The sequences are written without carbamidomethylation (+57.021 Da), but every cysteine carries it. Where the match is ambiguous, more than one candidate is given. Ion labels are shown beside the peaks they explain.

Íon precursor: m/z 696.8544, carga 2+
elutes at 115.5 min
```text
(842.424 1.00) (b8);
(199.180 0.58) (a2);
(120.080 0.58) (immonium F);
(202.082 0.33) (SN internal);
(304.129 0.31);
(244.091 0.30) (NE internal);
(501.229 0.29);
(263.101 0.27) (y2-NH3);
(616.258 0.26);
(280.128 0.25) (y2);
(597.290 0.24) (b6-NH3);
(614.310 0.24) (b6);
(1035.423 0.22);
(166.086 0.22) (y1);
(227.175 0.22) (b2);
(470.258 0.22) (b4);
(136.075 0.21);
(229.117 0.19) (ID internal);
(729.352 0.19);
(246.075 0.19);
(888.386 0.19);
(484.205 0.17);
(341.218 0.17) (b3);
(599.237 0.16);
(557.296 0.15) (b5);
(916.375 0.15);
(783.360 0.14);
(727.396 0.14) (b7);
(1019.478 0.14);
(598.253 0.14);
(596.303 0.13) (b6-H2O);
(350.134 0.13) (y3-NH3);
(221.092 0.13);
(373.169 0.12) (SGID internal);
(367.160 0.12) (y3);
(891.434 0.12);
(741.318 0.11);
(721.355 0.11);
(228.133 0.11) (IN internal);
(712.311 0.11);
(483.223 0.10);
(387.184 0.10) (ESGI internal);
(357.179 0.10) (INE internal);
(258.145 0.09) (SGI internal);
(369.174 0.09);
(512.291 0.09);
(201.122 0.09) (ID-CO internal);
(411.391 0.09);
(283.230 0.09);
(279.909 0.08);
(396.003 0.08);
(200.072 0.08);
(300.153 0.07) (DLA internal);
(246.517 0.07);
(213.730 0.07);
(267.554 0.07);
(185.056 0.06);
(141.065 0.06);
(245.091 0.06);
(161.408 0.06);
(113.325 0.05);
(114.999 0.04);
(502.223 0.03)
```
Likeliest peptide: LINESGIDLASNF
Chance of being right: 0.99
Next best: none
Chemical formula: C61H97N15O22 | Theoretical neutral mass: 1391.6933 Da | Precursor error: +0.7 ppm | Explained intensity: 57% | Bonds covered: 10 of 12 | Taxon: Staphylococcus aureus | Neutral mass: 1391.694 Da

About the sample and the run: The sample analysed here came from Staphylococcus aureus. Protease used: trypsin. Instrument of acquisition: Orbitrap Fusion Lumos.